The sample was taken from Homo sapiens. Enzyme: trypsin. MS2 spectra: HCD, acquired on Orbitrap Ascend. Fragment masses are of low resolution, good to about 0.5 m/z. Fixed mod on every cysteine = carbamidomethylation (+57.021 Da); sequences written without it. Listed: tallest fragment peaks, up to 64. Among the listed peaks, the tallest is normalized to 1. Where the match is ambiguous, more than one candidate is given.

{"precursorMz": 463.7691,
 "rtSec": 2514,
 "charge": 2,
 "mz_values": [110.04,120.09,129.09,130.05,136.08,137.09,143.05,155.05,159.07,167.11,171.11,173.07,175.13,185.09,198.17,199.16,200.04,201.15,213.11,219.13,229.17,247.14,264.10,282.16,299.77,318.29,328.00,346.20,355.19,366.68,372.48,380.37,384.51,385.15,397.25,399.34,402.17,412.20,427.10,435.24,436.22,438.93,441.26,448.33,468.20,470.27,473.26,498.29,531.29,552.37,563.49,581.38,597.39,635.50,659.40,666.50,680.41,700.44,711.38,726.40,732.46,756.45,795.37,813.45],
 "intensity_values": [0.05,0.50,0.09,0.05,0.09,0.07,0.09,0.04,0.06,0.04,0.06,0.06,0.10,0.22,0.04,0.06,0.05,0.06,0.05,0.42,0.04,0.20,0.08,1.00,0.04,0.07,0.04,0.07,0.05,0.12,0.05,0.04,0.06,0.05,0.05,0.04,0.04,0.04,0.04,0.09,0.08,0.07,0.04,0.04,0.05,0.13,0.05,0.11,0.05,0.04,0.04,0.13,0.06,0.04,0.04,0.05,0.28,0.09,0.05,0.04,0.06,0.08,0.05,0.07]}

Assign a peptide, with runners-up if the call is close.
1. FVVLADPR(+10.01) [99%]

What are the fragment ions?
167.11 (y1-H2O), 185.09 (y1), 219.13 (a2), 229.17 (b2-H2O), 247.14 (b2), 264.10 (y2-H2O), 282.16 (y2), 318.29 (a3), 346.20 (b3), 397.25 (y3), 441.26 (b4-H2O), 468.20 (y4), 581.38 (y5), 680.41 (y6)

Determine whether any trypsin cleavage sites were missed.
None present.

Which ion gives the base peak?
What appears at m/z 282.16 is y2, namely the last 2 residues (PR), charge 1+.

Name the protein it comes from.
Trafficking protein particle complex subunit 4 (TRAPPC4, Q9Y296), residues 155 to 162.

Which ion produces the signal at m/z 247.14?
The ion b2 accounts for m/z 247.14: the first 2 residues (FV), charge 1+.